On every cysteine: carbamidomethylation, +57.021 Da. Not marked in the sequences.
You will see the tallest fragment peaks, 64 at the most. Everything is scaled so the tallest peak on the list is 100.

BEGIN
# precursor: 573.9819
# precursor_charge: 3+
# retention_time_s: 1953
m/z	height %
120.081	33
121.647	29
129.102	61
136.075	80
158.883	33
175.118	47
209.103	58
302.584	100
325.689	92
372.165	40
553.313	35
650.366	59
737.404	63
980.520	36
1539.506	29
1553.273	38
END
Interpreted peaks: 136.075 = imm. Y, 175.118 = y(1)+, 209.103 = b(2)+, 325.689 = y(6)++, 372.165 = b(3)+, 553.313 = y(5)+, 650.366 = y(6)+, 737.404 = y(7)+, 980.520 = y(10)+
Top candidate: AHYLLAASGVSPGHALR
Posterior probability: 90%
Elemental formula: C77H122N24O21
Monoisotopic mass: 1718.9216 Da
Explained intensity: 61%
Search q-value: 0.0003
Source protein: Nuclear pore protein (ASPBRDRAFT_35918, A0A1L9UYV9)
Protein positions: 136-152
Residues the ladder does not order: A1-H2, L4-A7, S8-V10, G13-L16

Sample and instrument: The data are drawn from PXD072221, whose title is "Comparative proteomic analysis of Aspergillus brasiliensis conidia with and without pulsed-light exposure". The sample was sourced from Aspergillus brasiliensis CBS 101740. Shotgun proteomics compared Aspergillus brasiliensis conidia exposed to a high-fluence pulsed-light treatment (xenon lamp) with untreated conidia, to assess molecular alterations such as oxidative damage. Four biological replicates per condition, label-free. Sample details: strain: CBS 101740; material: conidia; treatment: untreated control; dose: 0 J/cm2. The proteins were cleaved with trypsin. Instrument: Q Exactive HF.